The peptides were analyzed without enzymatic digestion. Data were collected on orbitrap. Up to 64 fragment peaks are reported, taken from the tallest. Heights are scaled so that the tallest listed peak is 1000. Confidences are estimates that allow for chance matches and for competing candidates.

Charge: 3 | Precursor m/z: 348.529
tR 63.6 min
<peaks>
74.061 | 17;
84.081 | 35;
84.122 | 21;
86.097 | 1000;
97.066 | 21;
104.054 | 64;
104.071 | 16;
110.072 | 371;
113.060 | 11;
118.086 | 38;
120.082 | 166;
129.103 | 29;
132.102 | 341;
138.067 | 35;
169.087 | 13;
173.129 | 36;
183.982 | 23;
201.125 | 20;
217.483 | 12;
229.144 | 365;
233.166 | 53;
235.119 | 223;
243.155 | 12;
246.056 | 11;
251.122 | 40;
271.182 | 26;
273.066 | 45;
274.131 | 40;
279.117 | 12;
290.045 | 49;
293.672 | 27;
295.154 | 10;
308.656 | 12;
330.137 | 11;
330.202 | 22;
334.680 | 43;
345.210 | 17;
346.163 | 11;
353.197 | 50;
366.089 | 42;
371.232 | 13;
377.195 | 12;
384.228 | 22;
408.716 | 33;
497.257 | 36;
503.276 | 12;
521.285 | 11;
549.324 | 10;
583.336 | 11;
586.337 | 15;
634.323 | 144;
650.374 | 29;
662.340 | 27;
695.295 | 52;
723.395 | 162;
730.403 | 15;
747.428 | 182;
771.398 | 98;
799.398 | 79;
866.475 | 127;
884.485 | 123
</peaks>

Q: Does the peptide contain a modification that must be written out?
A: No, none.

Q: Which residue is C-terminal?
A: L/I, leucine or isoleucine.

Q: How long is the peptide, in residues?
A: 9 residues.

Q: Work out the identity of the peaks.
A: 132.102: y1, 235.119: b2, 521.285: b5, 799.398: b7, 503.276: b5-H2O, 634.323: b6-H2O, 771.398: a7, 251.122: internal-MF-CO, 279.117: internal-MF, 74.061: imm(T), 84.081: imm(K-NH3), 86.097: imm(L/I), 104.054: imm(M), 110.072: imm(H), 120.082: imm(F)

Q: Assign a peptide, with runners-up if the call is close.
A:
#1 HPTGKMFIL (confidence 0.90)